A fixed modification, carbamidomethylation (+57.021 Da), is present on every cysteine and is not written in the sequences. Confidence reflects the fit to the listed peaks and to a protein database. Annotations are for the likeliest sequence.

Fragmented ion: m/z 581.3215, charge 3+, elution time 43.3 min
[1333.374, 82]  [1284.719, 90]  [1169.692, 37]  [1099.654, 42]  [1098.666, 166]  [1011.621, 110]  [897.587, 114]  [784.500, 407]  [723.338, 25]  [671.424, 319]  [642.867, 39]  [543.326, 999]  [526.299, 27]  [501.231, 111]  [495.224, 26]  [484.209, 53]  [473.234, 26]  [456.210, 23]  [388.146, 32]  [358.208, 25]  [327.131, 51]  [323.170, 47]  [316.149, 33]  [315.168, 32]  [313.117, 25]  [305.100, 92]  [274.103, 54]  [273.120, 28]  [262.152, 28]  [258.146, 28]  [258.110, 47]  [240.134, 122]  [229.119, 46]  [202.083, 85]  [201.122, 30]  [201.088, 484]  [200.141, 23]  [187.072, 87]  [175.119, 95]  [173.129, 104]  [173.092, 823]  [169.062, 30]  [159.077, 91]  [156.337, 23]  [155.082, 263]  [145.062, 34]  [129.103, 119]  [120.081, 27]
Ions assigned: 175.12 = y(1); 262.15 = y(2); 543.33 = y(5); 671.42 = y(6); 784.50 = y(7); 897.59 = y(8); 1011.62 = y(9); 1098.67 = y(10); 1169.69 = y(11); 1284.72 = y(12); 642.87 = y(12) 2+; 201.09 = b(2); 258.11 = b(3); 358.21 = y(3)-NH3; 526.30 = y(5)-NH3; 327.13 = b(4)-H2O; 173.09 = a(2); 145.06 = GS internal; 159.08 = AS internal; 169.06 = EG-H2O internal; 173.13 = SI-CO internal; 187.07 = EG internal; 201.12 = SI internal; 202.08 = SN internal; 229.12 = ID internal; 240.13 = GSI-H2O internal; 258.15 = GSI internal; 273.12 = ASN internal; 274.10 = EGS internal; 315.17 = SNL internal; 316.15 = SID internal; 388.15 = DASN internal
Leading candidate: AEGSIDASNLLKPALSR, confident
Modified residues: none | Formula: C74H128N22O26 | Theoretical neutral mass: 1740.9370 Da | Precursor error: +3.2 ppm | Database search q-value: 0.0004 | Measured neutral mass: 1740.943 Da

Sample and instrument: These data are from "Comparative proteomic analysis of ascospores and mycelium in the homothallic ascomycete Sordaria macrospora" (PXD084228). The sample was taken from Sordaria macrospora. Mycelium (liquid SWG, 4 days) or ascospores (solid SWG, 9-12 days) ground in liquid nitrogen, lysed; 12% SDS-PAGE lanes cut into 6 slices, in-gel digestion, C18 STAGE tips; nanoLC C18 on Q Exactive HF, data-dependent top-10 HCD. Proteins were cut into peptides with trypsin. These are HCD spectra acquired on Q Exactive HF.